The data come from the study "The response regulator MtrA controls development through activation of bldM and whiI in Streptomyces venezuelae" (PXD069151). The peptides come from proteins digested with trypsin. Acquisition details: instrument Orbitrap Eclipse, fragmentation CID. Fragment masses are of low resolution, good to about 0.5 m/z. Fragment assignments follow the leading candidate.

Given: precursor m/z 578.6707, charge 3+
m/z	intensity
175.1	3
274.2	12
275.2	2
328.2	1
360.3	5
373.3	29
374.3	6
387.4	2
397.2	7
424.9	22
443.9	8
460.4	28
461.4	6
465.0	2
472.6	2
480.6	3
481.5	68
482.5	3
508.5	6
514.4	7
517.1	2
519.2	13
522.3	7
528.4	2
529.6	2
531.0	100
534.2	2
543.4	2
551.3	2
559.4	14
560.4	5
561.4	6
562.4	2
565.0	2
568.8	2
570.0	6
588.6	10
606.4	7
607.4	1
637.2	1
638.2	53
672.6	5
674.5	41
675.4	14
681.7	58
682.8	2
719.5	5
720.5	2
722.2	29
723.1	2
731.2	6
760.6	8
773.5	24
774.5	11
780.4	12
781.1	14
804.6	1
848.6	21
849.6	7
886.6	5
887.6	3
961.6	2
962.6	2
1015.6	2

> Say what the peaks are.
175.1 y1 +R, 274.2 y2 +V, 373.3 y3 +V, 460.4 y4 +S, 559.4 y5 +V, 674.5 y6 +D, 773.5 y7 +V, 886.6 y8 +L, 443.9 y8^2+, 1015.6 y9 +E, 508.5 y9^2+, 565.0 y10^2+ +L, 606.4 b3 +[TMTpro]-SDV, 719.5 b4 +L, 848.6 b5 +E, 424.9 b5^2+, 961.6 b6 +L, 481.5 b6^2+, 531.0 b7^2+ +V, 588.6 b8^2+ +D, 638.2 b9^2+ +V, 681.7 b10^2+ +S, 731.2 b11^2+ +V, 780.4 b12^2+ +V, 722.2 b11-18^2+, 374.3 y3 isotope, 461.4 y4 isotope, 560.4 y5 isotope, 607.4 b3 isotope, 675.4 y6 isotope, 720.5 b4 isotope, 774.5 y7 isotope, 849.6 b5 isotope, 887.6 y8 isotope, 962.6 b6 isotope

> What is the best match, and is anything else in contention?
[TMTpro]-SDVLELVDVSVVR [confident]